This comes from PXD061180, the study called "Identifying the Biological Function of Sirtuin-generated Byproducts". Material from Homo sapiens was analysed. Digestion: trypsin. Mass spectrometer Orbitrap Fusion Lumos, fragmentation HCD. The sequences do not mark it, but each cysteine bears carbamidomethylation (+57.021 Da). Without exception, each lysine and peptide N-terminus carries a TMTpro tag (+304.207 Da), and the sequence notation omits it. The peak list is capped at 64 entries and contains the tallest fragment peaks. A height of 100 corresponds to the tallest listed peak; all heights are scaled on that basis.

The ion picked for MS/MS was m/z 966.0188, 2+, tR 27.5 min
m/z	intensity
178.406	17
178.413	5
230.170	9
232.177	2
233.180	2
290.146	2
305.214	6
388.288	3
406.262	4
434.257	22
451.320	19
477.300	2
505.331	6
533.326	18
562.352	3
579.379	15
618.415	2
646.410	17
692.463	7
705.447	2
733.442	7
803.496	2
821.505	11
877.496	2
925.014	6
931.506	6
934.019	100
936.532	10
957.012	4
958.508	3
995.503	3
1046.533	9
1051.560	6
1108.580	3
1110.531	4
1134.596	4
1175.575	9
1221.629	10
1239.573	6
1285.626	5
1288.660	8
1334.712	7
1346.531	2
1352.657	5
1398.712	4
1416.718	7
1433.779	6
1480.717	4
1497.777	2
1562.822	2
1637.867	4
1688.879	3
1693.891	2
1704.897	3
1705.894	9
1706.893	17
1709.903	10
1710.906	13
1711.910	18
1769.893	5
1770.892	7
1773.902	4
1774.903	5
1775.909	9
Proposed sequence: EVLSM[Oxidation]DDEIQK
Probability correct: 99%
Alternatives: none
Modified residues: oxidation on M5 | Elemental formula: C70[13C]14H141N15[15N]4O29S | Monoisotopic mass: 1930.0214 Da | Error: +0.8 ppm | From protein: Glutamine--fructose-6-phosphate aminotransferase [isomerizing] 1 (GFPT1, Q06210) | Residues: 537-547 | Species: Homo sapiens | Observed mass: 1930.023 Da
Fragment annotation:
178.406	17	?
178.413	5	?
230.170	9	?
232.177	2	?
233.180	2	?
290.146	2	?
305.214	6	cleaved tag
388.288	3	?
406.262	4	a1
434.257	22	b1
451.320	19	y1
477.300	2	?
505.331	6	a2
533.326	18	b2
562.352	3	y2-17
579.379	15	y2
618.415	2	a3
646.410	17	b3
692.463	7	y3
705.447	2	a4
733.442	7	b4
803.496	2	y4-18
821.505	11	y4
877.496	2	?
925.014	6	?
931.506	6	b6-64
934.019	100	precursor-64^2
936.532	10	y5
957.012	4	precursor-18^2
958.508	3	?
995.503	3	b6
1046.533	9	b7-64
1051.560	6	y6
1108.580	3	?
1110.531	4	b7
1134.596	4	y7-64
1175.575	9	b8-64
1221.629	10	y8-64
1239.573	6	b8
1285.626	5	y8
1288.660	8	b9-64
1334.712	7	y9-64
1346.531	2	?
1352.657	5	b9
1398.712	4	y9
1416.718	7	b10-64
1433.779	6	y10-64
1480.717	4	b10
1497.777	2	y10
1562.822	2	?
1637.867	4	?
1688.879	3	?
1693.891	2	?
1704.897	3	?
1705.894	9	?
1706.893	17	?
1709.903	10	?
1710.906	13	?
1711.910	18	?
1769.893	5	?
1770.892	7	?
1773.902	4	?
1774.903	5	?
1775.909	9	?